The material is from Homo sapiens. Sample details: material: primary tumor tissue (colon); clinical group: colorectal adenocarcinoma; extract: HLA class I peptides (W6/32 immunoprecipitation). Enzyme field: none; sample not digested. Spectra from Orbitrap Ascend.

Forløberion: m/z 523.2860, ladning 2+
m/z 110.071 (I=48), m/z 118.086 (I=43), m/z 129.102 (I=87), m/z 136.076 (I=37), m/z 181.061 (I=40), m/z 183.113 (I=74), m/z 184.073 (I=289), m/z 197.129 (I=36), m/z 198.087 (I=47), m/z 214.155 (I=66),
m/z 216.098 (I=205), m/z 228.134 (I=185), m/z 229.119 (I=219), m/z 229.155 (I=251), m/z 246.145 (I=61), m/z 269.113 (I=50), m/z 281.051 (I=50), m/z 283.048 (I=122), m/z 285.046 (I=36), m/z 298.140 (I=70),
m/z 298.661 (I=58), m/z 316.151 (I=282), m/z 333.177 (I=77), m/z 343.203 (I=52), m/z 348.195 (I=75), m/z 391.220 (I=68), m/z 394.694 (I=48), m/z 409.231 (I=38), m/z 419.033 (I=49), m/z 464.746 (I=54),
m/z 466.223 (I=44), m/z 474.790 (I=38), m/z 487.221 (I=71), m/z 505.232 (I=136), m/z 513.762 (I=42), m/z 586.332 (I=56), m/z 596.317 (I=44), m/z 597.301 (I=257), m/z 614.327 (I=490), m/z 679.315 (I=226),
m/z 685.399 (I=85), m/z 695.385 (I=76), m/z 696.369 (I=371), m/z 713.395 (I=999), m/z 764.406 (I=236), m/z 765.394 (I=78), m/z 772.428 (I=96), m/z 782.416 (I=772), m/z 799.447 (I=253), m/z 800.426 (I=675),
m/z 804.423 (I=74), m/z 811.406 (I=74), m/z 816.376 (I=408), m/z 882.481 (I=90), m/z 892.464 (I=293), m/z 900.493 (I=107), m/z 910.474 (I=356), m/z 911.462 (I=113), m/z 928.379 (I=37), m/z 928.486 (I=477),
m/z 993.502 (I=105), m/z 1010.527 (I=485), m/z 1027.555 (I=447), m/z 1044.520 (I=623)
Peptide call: QIRSEVSQV (prob. 0.99)
Modified residues: none; Calculated monoisotopic mass: 1044.5564 Da; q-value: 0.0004; Organism: Homo sapiens; Precursor neutral mass: 1044.557 Da; Order not fixed by the main ion series: Q1-I2, R3-E5
Assignments: 118.086 [y1]; 198.087 [int(SQ-H2O)]; 214.155 [a2]; 216.098 [int(SQ)]; 228.134 [y2-H2O]; 229.119 [y2-NH3]; 246.145 [y2]; 298.661 [b5-H2O 2+]; 316.151 [y3-NH3]; 333.177 [y3]; 348.195 [b6-H2O 2+]; 464.746 [b8 2+]; 586.332 [a5]; 596.317 [b5-H2O]; 597.301 [b5-NH3]; 614.327 [b5]; 685.399 [a6]; 695.385 [b6-H2O]; 696.369 [b6-NH3]; 713.395 [b6]; 772.428 [a7]; 782.416 [b7-H2O]; 800.426 [b7]; 804.423 [y7]; 900.493 [a8]; 910.474 [b8-H2O]; 911.462 [b8-NH3]; 928.486 [b8]